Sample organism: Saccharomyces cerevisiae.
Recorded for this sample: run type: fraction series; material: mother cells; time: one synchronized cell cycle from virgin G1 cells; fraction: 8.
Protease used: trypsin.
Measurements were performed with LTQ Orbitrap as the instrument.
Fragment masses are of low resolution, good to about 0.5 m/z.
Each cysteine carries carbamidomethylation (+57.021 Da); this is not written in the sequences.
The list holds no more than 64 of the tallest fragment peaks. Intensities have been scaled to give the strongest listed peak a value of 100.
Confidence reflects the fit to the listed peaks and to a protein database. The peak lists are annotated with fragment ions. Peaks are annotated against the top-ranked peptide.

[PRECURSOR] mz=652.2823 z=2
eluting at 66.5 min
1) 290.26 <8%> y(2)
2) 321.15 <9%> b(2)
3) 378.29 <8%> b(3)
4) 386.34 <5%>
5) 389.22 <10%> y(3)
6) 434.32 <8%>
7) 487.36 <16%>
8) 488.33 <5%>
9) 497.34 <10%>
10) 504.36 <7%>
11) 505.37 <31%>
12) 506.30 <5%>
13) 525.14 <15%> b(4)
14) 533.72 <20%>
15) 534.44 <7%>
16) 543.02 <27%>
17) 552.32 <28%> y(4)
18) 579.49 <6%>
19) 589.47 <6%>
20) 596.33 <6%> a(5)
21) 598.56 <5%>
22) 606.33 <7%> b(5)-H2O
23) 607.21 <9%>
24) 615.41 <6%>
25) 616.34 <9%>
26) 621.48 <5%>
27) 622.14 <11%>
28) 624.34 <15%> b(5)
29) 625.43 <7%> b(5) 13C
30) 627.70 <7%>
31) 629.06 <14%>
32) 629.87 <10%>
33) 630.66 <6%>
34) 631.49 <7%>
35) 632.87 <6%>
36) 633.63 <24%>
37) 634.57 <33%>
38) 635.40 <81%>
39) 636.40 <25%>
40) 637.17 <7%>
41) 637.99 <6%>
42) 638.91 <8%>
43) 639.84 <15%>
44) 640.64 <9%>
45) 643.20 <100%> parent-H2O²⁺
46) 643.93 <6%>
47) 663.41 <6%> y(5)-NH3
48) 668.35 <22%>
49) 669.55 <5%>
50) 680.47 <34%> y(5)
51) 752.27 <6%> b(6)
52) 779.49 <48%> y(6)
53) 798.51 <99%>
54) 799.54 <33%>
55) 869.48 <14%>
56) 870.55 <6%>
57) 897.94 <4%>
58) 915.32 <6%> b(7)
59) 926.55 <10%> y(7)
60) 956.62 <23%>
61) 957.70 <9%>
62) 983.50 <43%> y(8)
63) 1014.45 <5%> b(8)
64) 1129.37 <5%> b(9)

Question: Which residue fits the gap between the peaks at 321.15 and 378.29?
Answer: The match is glycine (G): gap 57.14, residue mass 57.02.

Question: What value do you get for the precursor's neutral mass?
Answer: 1302.550 Da, the result of (m/z minus 1.00728) times 2.

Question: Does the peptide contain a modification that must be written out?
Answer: No, none to report.

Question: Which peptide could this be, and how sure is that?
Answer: CCGFVQYVDR
Est. probability: 99%

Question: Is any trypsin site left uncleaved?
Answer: No, none.